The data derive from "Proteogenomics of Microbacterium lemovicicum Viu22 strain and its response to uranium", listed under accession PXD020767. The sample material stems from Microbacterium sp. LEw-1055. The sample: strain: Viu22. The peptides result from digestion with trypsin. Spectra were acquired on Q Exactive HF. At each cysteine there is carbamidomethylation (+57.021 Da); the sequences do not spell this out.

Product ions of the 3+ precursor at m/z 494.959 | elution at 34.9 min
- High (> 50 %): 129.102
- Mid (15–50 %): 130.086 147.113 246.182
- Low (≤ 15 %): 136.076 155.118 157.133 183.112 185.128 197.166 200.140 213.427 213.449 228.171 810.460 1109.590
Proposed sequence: KALDNVRPTLEVK (strong)
Modifications: none
Share of listed intensity explained: 85%
Cleavages seen: 3 of 12
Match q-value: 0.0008
Protein: Small ribosomal subunit protein uS7 (rpsG, A0A2K2XT58)
Protein positions: 64-76
Neutral mass: 1481.855 Da
Order not fixed by the main ion series: K1-A2, L3-E11
Assignments: 129.102 y1-18; 147.113 y1; 130.086 y1-17; 246.182 y2; 157.133 internal AL-28; 183.112 b2-17; 185.128 internal AL; 228.171 y2-18; 200.140 b2